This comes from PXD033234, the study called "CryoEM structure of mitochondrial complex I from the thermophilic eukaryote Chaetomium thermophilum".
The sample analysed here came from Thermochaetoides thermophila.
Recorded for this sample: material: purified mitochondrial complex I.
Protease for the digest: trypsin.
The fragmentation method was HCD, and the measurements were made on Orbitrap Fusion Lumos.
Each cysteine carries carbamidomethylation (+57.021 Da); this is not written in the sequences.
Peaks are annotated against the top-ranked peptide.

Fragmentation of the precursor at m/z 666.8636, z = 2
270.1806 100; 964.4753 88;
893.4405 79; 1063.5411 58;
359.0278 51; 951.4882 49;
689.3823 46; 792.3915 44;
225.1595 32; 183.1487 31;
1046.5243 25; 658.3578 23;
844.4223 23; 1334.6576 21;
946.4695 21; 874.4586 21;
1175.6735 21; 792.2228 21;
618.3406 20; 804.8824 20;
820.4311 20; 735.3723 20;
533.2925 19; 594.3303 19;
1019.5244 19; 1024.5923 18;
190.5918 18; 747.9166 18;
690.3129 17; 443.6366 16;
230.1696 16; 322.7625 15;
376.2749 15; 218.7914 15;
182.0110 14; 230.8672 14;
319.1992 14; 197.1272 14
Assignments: 270.1806 b3, 533.2925 y5, 735.3723 y7, 792.3915 y8, 893.4405 y9, 946.4695 y10-H2O, 964.4753 y10, 1046.5243 y11-NH3, 1063.5411 y11
Proposed peptide: GIVVATGMATEVGK (prob. 0.90)
Modified residues: none; Calculated monoisotopic mass: 1331.7119 Da; Precursor mass error: +0.6 ppm; Explained intensity: 41%; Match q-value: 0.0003; Taxon: Chaetomium thermophilum; Observed mass: 1331.713 Da